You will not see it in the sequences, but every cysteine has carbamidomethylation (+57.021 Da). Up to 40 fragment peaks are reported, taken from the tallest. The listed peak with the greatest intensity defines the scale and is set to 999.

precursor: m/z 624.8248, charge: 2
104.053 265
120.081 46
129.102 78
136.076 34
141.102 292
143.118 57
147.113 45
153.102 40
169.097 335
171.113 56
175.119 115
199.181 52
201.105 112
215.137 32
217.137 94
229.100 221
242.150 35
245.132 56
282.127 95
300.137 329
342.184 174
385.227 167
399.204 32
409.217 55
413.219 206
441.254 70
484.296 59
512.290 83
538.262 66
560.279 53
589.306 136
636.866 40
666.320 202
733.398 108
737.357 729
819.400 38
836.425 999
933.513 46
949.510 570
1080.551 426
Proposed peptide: APMIVAQEYAR 50% / APMLVAQEYAR 50%
Leucine and isoleucine cannot be told apart here.
Precursor neutral mass: 1247.635 Da
Marked peaks (top candidate): y1 = 175.119, y3 = 409.217, y4 = 538.262, y5 = 666.320, y6 = 737.357, y7 = 836.425, y8 = 949.510, y9 = 1080.551, y10^2+ = 589.306, b2 = 169.097, b3 = 300.137, b4 = 413.219, b5 = 512.290, y7-NH3 = 819.400, b3-H2O = 282.127, a2 = 141.102, a4 = 385.227, a5 = 484.296, internal-VA-CO = 143.118, internal-VA = 171.113, internal-PM-CO = 201.105, internal-MI-CO = 217.137, internal-PM = 229.100, internal-MI = 245.132, internal-PMI = 342.184, internal-PMIV = 441.254, imm M = 104.053, imm Y = 136.076

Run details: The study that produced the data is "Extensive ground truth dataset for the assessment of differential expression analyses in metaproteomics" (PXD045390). FASP (pure cultures, matrix 1) or S-Trap (matrices 2, 3) lysis and tryptic digestion, C18 desalting; peptides mixed at defined ratios; 1 µg on 75 cm C18 nanoLC, 140 min gradient, Orbitrap Exploris 480 DDA top15. The digest was prepared with trypsin. Note that the data were acquired on Orbitrap Exploris 480 with HCD fragmentation.